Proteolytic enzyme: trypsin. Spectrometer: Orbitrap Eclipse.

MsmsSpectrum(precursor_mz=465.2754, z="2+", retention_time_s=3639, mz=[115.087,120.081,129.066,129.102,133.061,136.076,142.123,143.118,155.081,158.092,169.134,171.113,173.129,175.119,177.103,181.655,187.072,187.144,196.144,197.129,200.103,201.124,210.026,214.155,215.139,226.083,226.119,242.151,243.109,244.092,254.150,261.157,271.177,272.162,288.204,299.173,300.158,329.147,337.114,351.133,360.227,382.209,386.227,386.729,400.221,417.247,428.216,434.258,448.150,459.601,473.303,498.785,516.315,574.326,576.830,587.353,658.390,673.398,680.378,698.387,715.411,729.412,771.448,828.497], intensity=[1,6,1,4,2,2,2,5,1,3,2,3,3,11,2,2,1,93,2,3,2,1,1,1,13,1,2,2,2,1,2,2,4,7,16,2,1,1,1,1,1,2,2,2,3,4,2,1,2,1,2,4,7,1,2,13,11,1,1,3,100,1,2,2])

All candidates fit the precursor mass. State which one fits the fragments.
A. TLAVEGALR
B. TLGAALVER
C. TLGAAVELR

The answer is C. The counts of b and y ions that match are 5 for A, 8 for B and 10 for C.

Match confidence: secure, 99%
Fragment matches:
715.411	y7+
187.144	a2+
288.204	y2+
215.139	b2+
587.353	y5+
658.390	y6+
175.119	y1+
272.162	b3+
516.315	y4+
143.118	internal LG-CO
271.177	y2-NH3+
417.247	y3+
197.129	b2-H2O+
400.221	y3-NH3+
698.387	y7-NH3+
171.113	internal LG
158.092	y1-NH3+
828.497	y8+
242.151	internal LGA
299.173	internal GAAV
200.103	internal GAA
254.150	b3-H2O+
129.066	internal GA
300.158	internal AVE